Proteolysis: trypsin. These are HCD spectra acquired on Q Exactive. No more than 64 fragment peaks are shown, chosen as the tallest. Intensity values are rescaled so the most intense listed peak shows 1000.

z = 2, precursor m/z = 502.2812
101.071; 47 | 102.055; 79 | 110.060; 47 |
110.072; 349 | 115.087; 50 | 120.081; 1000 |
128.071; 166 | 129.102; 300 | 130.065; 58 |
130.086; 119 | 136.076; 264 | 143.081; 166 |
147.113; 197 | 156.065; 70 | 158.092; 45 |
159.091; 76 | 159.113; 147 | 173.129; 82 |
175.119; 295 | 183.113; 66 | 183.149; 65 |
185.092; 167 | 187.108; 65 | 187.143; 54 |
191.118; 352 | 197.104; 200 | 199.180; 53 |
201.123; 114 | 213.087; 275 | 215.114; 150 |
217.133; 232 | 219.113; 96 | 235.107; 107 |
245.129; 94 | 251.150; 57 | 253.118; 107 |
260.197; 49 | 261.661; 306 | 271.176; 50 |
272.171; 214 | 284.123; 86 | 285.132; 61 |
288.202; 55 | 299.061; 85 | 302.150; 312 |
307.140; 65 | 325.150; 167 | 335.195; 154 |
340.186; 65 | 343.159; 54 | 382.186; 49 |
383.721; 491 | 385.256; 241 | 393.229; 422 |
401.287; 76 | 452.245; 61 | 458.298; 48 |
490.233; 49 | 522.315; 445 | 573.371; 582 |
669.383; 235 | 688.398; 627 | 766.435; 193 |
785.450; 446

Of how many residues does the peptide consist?
The peptide is 9 residues long.

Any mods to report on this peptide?
Yes. To be listed: deamidation on N4.

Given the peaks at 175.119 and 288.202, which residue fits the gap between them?
Taking the difference yields 113.083, in agreement with leucine or isoleucine (L/I), residue mass 113.084.

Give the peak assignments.
| m/z | ion |
|---|---|
| 175.119 | y1+ |
| 288.202 | y2+ |
| 401.287 | y3+ |
| 573.371 | y5+ |
| 688.398 | y6+ |
| 785.450 | y7+ |
| 393.229 | y7++ |
| 219.113 | b2+ |
| 158.092 | y1-NH3+ |
| 271.176 | y2-NH3+ |
| 191.118 | a2+ |
| 284.123 | int(APN(deam)) |
| 120.081 | Imm-F |

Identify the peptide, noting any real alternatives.
FAPN(deam)ATILR
Est. probability: 0.99
Lower-ranked matches: none in contention

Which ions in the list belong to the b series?
b2.

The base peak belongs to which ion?
m/z 120.081 represents Imm-F, namely the immonium ion of phenylalanine.

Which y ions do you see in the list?
y1, y2, y3, y5, y6 and y7.

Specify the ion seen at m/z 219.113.
The peak at m/z 219.113 is b2+: the first 2 residues (FA), charge 1+.